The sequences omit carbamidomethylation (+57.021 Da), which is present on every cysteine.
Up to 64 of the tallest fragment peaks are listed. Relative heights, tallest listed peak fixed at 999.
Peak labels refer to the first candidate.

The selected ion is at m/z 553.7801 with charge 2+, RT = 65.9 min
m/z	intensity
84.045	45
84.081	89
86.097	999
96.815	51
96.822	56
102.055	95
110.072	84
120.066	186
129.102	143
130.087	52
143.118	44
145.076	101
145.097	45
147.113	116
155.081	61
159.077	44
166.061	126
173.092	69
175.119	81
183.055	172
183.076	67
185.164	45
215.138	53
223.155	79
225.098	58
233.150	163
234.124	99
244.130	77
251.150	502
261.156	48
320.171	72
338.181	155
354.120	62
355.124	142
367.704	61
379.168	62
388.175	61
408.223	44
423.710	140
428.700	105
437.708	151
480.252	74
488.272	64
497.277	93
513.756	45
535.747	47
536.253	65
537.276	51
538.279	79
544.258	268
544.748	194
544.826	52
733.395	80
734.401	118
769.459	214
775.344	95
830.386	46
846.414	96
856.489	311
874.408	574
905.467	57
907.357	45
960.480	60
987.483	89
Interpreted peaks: imm L/I = 86.097 | b8 = 874.408 | y1 = 120.066 | y2 = 233.150 | b8++ = 437.708 | b8-H2O++ = 428.700 | a8 = 846.414 | b7 = 775.344 | y1-H2O = 102.055 | b9 = 987.483 | b7-H2O++ = 379.168 | b7++ = 388.175 | y2-H2O = 215.138 | b2 = 159.077
Proposed sequence: TGM[+15.9949]DRPTVIT
Certainty: good
Calculated mass: 1105.5438 Da; Mass error: +1.7 ppm; Intensity explained: 36%; Neutral mass: 1105.546 Da

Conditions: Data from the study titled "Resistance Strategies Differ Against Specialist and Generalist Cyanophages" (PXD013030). Sample conditions: organism: Synechococcus; treatment: uninfected. Digestion enzyme: trypsin. MS/MS on Q Exactive, fragmentation by HCD.